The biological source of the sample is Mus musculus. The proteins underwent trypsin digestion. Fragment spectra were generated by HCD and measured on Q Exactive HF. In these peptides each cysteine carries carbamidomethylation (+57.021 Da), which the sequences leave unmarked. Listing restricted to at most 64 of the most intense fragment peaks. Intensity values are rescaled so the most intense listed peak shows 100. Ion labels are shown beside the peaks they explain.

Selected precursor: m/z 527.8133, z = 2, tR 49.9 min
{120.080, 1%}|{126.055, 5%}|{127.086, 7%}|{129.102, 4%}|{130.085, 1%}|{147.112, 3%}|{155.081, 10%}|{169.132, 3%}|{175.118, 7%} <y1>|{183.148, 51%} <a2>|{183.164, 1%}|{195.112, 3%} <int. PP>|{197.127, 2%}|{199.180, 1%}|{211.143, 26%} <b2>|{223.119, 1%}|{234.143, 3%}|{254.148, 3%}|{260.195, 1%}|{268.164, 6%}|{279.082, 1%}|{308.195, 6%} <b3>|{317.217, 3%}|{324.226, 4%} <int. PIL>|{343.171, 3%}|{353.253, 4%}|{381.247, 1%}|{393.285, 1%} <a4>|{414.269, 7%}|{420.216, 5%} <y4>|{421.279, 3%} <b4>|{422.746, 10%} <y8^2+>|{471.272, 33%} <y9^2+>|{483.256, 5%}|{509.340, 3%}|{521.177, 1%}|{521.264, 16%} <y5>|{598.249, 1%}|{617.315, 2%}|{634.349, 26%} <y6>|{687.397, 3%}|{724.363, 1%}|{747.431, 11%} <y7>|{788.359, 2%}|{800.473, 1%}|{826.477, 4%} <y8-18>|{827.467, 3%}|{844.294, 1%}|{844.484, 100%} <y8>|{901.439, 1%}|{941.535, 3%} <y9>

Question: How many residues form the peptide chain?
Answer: Residues: 10.

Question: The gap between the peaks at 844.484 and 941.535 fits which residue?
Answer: It works out to 97.051, which fits proline (P) (residue mass 97.053).

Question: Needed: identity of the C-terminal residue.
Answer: Arginine, symbol R.

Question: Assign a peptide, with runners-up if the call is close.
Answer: LPPILTSASR
Confidence: 0.99

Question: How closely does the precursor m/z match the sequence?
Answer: m/z calculated: 527.8164. Resulting error: -5.9 ppm.

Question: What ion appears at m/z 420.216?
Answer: m/z 420.216 = y4; the last 4 residues (SASR), charge 1+.